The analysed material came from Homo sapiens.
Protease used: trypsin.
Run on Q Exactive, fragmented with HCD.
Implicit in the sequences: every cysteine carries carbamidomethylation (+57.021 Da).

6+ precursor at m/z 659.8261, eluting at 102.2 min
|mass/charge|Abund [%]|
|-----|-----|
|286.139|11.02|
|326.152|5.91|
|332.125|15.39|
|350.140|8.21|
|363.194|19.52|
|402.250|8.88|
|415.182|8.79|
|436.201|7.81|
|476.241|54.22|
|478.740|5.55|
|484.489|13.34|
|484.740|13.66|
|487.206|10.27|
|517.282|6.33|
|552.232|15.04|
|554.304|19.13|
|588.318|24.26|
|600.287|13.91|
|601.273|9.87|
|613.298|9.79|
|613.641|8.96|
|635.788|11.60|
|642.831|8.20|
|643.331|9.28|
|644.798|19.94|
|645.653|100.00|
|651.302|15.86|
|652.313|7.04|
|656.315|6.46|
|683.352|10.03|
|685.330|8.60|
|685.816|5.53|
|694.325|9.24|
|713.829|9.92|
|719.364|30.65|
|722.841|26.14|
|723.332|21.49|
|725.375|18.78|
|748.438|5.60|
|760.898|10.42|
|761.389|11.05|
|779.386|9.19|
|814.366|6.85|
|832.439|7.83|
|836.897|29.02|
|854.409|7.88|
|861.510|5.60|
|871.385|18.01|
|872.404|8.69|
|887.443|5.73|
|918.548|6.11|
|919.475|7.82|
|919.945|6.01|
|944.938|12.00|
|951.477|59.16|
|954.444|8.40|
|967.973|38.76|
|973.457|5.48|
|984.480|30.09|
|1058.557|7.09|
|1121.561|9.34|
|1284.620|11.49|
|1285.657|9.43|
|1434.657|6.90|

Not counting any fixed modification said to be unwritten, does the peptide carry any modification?
The answer is no.

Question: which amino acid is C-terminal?
Arginine, symbol R.

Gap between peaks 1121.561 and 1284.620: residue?
Subtraction gives 163.059, which matches the residue mass of tyrosine (Y) (163.063).

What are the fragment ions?
m/z 402.25: y3
m/z 517.28: y4
m/z 588.32: y5
m/z 725.38: y6
m/z 363.19: y6++
m/z 854.41: y7
m/z 951.48: y8
m/z 476.24: y8++
m/z 1121.56: y10
m/z 1284.62: y11
m/z 642.83: y11++
m/z 760.90: y13++
m/z 613.30: y16+++
m/z 967.97: y17++
m/z 645.65: y17+++
m/z 683.35: y18+++
m/z 761.39: y20+++
m/z 326.15: b3
m/z 656.32: b6
m/z 973.46: b9
m/z 601.27: b11++
m/z 644.80: b12++
m/z 694.33: b13++
m/z 722.84: b14++
m/z 779.39: b15++
m/z 836.90: b16++
m/z 635.79: b12-H2O++
m/z 685.33: b13-H2O++
m/z 685.82: b13-NH3++
m/z 713.83: b14-H2O++
m/z 944.94: b18-H2O++
m/z 350.14: int(DFS)
m/z 552.23: int(PGMEH)
m/z 651.30: int(PGMEHV)
m/z 643.33: y11++ 13C

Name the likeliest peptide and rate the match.
THSDSKPYGPMSVGLDFSLPGMEHVYGIPEHADNLR
Confidence: 99%
Competing matches: n/a

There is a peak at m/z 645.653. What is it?
It is y17+++ at m/z 645.653: the last 17 residues (PGMEHVYGIPEHADNLR), charge 3+.

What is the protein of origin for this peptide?
Neutral alpha-glucosidase AB (GANAB, Q14697), residues 232 to 267.